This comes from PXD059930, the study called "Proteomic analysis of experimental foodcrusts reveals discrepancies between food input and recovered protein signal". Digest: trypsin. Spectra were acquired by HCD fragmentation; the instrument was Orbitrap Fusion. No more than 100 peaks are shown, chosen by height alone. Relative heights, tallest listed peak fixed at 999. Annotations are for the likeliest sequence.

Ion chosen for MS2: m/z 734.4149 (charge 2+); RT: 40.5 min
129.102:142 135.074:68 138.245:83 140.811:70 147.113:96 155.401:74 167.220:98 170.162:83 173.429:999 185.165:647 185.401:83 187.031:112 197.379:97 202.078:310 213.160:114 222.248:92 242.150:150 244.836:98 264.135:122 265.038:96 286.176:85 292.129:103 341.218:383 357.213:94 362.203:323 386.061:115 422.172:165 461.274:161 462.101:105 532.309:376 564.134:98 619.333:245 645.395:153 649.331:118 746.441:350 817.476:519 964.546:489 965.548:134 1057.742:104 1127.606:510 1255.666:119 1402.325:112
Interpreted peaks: {"129.102": "y1-H2O", "147.113": "y1", "185.165": "a2", "213.160": "b2", "242.150": "internal IQ", "264.135": "internal QY-CO", "286.176": "internal ATI", "292.129": "internal QY", "341.218": "b3", "357.213": "internal ATIA", "362.203": "y4", "461.274": "y5", "532.309": "y6", "619.333": "y12-H2O++", "645.395": "y7", "746.441": "y8", "817.476": "y9", "964.546": "y10", "965.548": "y10 isotope", "1127.606": "y11", "1255.666": "y12"}
ID: VIQYFATIAVSGAK, 0.99
Molecular formula: C69H110N16O19
Monoisotopic mass: 1466.8133 Da
Precursor error: +1.3 ppm
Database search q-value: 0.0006